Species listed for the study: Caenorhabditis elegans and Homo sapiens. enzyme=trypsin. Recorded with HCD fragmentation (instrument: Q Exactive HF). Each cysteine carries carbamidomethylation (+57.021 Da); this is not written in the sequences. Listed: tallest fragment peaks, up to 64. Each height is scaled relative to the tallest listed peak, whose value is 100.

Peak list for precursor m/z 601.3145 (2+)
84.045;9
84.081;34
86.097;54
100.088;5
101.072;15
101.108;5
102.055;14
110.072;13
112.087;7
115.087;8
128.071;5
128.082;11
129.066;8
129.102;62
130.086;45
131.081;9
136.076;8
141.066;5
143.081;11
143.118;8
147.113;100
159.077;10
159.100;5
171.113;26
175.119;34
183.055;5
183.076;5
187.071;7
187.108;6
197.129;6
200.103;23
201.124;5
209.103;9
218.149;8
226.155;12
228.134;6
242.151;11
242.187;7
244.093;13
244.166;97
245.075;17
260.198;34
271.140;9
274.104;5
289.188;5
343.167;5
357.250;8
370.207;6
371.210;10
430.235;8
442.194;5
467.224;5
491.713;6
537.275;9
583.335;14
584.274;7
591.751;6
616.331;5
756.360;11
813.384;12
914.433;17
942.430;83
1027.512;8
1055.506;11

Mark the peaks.
147.11 (y1 +K), 260.20 (y2 +I), 430.24 (y7(2+)), 537.28 (y9(2+) +VD), 129.07 (b2 +GA), 228.13 (b3 +V), 343.17 (b4 +D), 756.36 (b7 +RQE), 813.38 (b8 +G), 942.43 (b9 +E), 1055.51 (b10 +I), 129.10 (y1-H2O), 130.09 (y1-NH3), 242.19 (y2-H2O), 101.07 (a2), 914.43 (a9), 1027.51 (a10), 84.05 (immonium E-H2O), 84.08 (immonium K-NH3), 86.10 (immonium L/I), 101.11 (immonium K), 102.06 (immonium E), 112.09 (immonium R-NH3)

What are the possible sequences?
GAVDRQEGEIK
Probability correct: 0.99

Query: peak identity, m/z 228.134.
The ion observed at m/z 228.134 is b3. It represents the first 3 residues (GAV), charge 1+.

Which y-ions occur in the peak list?
y1, y2, y7 and y9.

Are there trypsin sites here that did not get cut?
Yes, 1; the enzyme did not cut after R5.

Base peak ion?
m/z 147.113 is assigned as y1, that is, the last residue (K), charge 1+.